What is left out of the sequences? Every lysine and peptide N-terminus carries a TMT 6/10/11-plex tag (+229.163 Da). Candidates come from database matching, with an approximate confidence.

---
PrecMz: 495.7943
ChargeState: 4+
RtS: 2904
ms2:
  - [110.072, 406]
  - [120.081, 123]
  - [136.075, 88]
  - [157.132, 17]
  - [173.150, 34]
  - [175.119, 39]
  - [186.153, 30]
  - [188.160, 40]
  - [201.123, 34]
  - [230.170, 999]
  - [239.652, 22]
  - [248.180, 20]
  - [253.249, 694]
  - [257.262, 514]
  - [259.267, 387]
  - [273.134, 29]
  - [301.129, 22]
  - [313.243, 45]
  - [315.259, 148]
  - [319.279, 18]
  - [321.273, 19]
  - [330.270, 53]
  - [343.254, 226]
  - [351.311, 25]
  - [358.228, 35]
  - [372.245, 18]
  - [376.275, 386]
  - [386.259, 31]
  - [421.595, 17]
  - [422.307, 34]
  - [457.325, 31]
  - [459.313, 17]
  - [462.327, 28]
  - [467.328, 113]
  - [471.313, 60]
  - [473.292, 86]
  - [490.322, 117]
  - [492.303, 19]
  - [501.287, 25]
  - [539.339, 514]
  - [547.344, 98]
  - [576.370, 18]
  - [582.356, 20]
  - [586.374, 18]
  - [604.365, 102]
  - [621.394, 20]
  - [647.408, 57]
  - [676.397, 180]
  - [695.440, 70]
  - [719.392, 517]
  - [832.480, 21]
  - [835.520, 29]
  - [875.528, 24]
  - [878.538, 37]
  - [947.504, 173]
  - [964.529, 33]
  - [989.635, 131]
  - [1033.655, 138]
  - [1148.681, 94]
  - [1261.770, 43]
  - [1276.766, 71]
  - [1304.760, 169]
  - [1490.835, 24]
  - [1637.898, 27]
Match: LFGGDIDKHYK
Certainty: probable, 95%
Molecular formula: C84[13C]12H149N18[15N]3O23
Theoretical neutral mass: 1979.1449 Da
Bond coverage: 10 of 10
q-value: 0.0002
Measured neutral mass: 1979.148 Da
Order not fixed by the main ion series: none
Fragment annotation: immonium H 110.07 | immonium F 120.08 | immonium Y 136.08 | whole tag 230.17 | internal HY-CO 273.13 | internal HY 301.13 | a1 315.26 | b1 343.25 | y1 376.28 | a2 462.33 | internal DK 473.29 | b2 490.32 | y2 539.34 | b3 547.34 | a4 576.37 | internal IDK 586.37 | b4 604.37 | y3 676.40 | b5 719.39 | b6 832.48 | b7 947.50 | y4 1033.66 | y5 1148.68 | y6 1261.77 | a8 1276.77 | b8 1304.76 | y9 1490.84 | y10 1637.90

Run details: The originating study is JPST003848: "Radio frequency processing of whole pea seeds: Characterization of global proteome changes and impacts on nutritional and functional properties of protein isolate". Source species: Lathyrus oleraceus subsp. oleraceus. Experimental condition: material: seed protein isolate. Proteins were digested with trypsin. For these measurements the instrument was Q Exactive.